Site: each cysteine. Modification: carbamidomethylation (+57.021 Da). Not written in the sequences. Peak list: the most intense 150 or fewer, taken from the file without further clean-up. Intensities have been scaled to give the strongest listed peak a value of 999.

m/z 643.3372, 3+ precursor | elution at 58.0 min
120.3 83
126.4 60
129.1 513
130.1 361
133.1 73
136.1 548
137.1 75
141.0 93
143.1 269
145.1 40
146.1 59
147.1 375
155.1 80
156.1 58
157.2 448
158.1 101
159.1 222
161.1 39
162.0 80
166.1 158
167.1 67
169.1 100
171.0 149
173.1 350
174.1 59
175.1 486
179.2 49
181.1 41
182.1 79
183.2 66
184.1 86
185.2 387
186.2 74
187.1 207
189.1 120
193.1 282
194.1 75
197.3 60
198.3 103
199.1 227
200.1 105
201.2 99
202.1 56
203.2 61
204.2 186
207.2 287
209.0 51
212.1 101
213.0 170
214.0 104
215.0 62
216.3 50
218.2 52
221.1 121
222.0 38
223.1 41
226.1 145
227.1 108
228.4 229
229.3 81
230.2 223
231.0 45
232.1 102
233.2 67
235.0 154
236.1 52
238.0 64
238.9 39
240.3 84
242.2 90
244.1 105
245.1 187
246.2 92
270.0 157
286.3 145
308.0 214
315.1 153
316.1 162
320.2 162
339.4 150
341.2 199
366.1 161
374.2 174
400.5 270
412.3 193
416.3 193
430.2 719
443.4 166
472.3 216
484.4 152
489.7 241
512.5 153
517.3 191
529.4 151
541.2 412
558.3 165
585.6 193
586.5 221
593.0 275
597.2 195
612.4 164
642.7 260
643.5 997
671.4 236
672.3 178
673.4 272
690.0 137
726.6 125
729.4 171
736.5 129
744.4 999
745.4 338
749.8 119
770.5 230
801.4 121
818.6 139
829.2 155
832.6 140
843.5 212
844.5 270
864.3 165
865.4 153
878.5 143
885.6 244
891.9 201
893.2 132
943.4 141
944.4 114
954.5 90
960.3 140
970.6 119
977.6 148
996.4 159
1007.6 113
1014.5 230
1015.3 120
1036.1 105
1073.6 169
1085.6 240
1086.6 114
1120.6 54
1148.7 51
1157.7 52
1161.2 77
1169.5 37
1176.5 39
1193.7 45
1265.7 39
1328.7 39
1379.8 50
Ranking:
1. AASLKEAVDEAVADQPSVK (0.99)
Mods: none; Bonds covered: 15 of 18; From protein: Acetyl-coenzyme A synthetase (acsA, A0R5G1); Position in protein: 484-502; Species: Mycolicibacterium smegmatis; Observed mass: 1926.990 Da
Annotated peaks: 129.1 [y1-H2O+]; 143.1 [b2+]; 147.1 [y1+]; 212.1 [b3-H2O+]; 230.2 [b3+]; 246.2 [y2+]; 412.3 [y4-H2O+]; 430.2 [y4+]; 443.4 [b9++ or a5+]; 558.3 [y5+]; 593.0 [b12++]; 671.4 [b7+]; 673.4 [y6+]; 729.4 [y14++]; 744.4 [y7+]; 745.4 [y7+ isotope]; 749.8 [b15++]; 770.5 [b8+]; 843.5 [y8+]; 885.6 [b9+]; 1014.5 [b10+]; 1015.3 [b10+ isotope]; 1085.6 [b11+]; 1086.6 [b11+ isotope]; 1328.7 [y13+]

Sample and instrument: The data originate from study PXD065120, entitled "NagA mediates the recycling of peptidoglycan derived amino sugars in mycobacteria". The sample material stems from Mycolicibacterium smegmatis. The sample: material: whole cells; medium: Middlebrook 7H9; time: mid-exponential phase (OD600 0.8); genotype: nagA deletion mutant. Digestion protease: trypsin. Which instrument? Orbitrap Fusion. Fragment masses are of low resolution, good to about 0.5 m/z.